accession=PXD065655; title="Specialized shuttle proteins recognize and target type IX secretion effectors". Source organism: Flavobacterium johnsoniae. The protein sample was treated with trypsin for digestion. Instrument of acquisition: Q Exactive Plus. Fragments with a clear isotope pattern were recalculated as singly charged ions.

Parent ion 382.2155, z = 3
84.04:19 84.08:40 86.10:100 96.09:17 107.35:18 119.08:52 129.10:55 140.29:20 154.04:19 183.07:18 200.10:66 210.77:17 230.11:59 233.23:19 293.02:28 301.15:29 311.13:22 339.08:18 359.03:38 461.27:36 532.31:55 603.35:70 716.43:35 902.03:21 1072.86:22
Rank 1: TQAQLAADKAK
Confidence: almost certain
Modified residues: none
Chemical formula: C48H85N15O17
Monoisotopic mass: 1143.6248 Da
Precursor mass error: -0.1 ppm
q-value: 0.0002
From protein: Protein involved in gliding motility SprD (SAMN05444388_108159, A0A1M5RII7)
Stretches of unproven order: T1-Q2, D8-K11
Labelled peaks: imm(Q-NH3) 84.04, imm(K-NH3) 84.08, imm(L/I) 86.10, y1-H2O 129.10, internal QA 200.10, b2 230.11, b3 301.15, y4 461.27, y5 532.31, y6 603.35, y7 716.43